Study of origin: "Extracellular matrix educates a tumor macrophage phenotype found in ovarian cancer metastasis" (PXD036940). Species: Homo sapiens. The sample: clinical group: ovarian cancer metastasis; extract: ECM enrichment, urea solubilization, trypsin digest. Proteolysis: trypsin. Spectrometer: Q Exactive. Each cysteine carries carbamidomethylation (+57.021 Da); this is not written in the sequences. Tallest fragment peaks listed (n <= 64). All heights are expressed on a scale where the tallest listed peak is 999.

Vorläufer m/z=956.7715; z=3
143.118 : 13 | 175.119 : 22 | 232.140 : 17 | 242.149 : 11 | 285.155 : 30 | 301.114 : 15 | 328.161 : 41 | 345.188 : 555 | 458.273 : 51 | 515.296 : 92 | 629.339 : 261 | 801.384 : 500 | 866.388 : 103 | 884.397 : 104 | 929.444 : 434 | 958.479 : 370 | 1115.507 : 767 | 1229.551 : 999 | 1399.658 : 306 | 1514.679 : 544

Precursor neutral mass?
That works out to 2867.293 Da: (m/z − 1.00728) × 3.

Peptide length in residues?
It contains 29 residues.

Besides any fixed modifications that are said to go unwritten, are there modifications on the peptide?
Yes, oxidation on P27.

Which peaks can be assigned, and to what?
{"y1 +R": 175.119, "y2 +G": 232.140, "y3 +P[Oxidation]": 345.188, "y4 +L": 458.273, "y5 +G": 515.296, "y6 +N": 629.339, "y8 +GD": 801.384, "y9 +Q": 929.444, "y11 +GE": 1115.507, "y12 +N": 1229.551, "y14 +GL": 1399.658, "y15 +D": 1514.679, "b3 +GLN": 285.155, "y3-NH3": 328.161, "a2": 143.118, "int GEN": 301.114}

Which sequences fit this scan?
1. GLNGQEGEVGENGIDGLNGEQGDNGLP[Oxidation]GR (confidence 90%)

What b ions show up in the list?
b3.

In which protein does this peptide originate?
Collagen alpha-6(VI) chain (COL6A6, A6NMZ7), residues 1452 to 1480.

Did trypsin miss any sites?
None.

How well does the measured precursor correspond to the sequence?
The m/z calculates to 956.7712, so the error is +0.3 ppm.